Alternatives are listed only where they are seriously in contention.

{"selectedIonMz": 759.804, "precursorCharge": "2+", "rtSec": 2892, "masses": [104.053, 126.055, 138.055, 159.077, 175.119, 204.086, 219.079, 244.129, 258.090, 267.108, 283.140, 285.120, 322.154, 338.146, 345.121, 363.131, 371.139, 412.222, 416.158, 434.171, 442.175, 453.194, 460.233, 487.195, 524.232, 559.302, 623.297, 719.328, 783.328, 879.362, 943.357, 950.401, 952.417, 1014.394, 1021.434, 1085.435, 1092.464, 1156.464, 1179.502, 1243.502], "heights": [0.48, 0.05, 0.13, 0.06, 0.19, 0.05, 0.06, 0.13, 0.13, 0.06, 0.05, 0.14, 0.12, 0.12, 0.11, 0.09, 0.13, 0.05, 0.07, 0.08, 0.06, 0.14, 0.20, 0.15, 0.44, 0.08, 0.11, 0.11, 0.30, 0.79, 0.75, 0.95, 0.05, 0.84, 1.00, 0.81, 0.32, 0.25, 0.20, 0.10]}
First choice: GSMSAAAC[+57.0215]C[+57.0215]VAMM[+15.9949]R
Confidence: 0.90
Could also be: GSMSAAAC[+57.0215]C[+57.0215]VAM[+15.9949]MR, probability 0.05
The site of the modification is ambiguous.
Modified residues: carbamidomethylation on C8, carbamidomethylation on C9 and oxidation on M13; Formula: C56H99N19O20S5; Calculated mass: 1517.5917 Da; Protein match: Cytosol aminopeptidase (S-Lap7, Q500X4)
Explained peaks under the best match: 104.053 -> M immonium, 159.077 -> SA internal, 175.119 -> y1, 219.079 -> SM internal, 258.090 -> b3-18, 322.154 -> y2, 345.121 -> b4-18, 363.131 -> b4, 416.158 -> b5-18, 434.171 -> b5, 453.194 -> y3, 460.233 -> y4-64, 487.195 -> b6-18, 524.232 -> y4, 559.302 -> y5-64, 623.297 -> y5, 719.328 -> y6-64, 783.328 -> y6, 879.362 -> y7-64, 943.357 -> y7, 950.401 -> y8-64, 1014.394 -> y8, 1021.434 -> y9-64, 1085.435 -> y9, 1156.464 -> y10, 1179.502 -> y11-64, 1243.502 -> y11

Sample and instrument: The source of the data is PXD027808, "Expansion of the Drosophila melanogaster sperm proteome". Species sampled: Drosophila melanogaster. The sample: strain: w1118; material: sperm from seminal vesicles; time: 7 days old; medium: cornmeal medium. Digest: trypsin. MS/MS acquired on Q Exactive.